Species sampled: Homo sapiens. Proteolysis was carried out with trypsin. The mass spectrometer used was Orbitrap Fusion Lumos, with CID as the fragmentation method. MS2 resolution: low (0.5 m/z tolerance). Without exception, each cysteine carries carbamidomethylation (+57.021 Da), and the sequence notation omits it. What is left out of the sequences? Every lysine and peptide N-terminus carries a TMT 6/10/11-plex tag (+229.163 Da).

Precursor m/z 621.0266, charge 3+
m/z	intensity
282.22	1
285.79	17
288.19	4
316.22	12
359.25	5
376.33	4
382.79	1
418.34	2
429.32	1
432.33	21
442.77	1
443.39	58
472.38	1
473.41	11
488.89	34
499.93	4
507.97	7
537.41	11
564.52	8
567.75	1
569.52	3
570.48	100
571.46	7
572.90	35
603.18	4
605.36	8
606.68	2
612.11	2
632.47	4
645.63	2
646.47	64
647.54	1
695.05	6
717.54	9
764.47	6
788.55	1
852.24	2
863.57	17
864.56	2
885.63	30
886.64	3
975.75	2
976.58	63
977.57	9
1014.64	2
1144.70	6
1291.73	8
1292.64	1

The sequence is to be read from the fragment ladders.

With a charge of 3+, the precursor at m/z 621.0266 amounts to 1860.058 Da as a neutral molecule.

y ladder (C-terminus first), start = water + proton (19.018):
y1 376.33: +357.31 = K(+229.16)
y2 473.41: +97.08 = P
y3 570.48: +97.07 = P
y4 717.54: +147.06 = F
y5 788.55: +71.01 = A
y6 885.63: +97.08 = P
Beyond the last y ion, up to the whole peptide (MH+): 975.44 = a gap, left open

b series | from N-terminus | start H+ (1.007):
b1 359.25: +358.24 = E with the terminal +229.16
b? 764.47: +405.22 = a gap, left open
b? 863.57: +99.10 = V
b? 976.58: +113.01 = L/I
b? 1144.70: +168.12 = a gap that fits A + P (order open)
b? 1291.73: +147.03 = F
What remains between the final b ion and the whole peptide (MH+, less water)? 551.32 = a gap, left open

These singly charged ions give only part of the sequence: E<405.22>VLPAFPPK. Mass does not tell L from I, so L stands for either.

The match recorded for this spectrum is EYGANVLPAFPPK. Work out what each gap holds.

405.22: YGAN, 405.165 by calculation
The peptide's calculated mass is 1860.055 Da.

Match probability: 0.99
Annotated peaks:
285.79	y3++
359.25	b1
376.33	y1
432.33	b6++
443.39	y6++
473.41	y2
488.89	b7++
499.93	y7++
537.41	b8++
570.48	y3
571.46	y3 isotope
572.90	b9++
632.47	b4-H2O
646.47	b10++
695.05	b11++
717.54	y4
764.47	b5
788.55	y5
863.57	b6
864.56	b6 isotope
885.63	y6
886.64	y6 isotope
976.58	b7
977.57	b7 isotope
1144.70	b9
1291.73	b10
1292.64	b10 isotope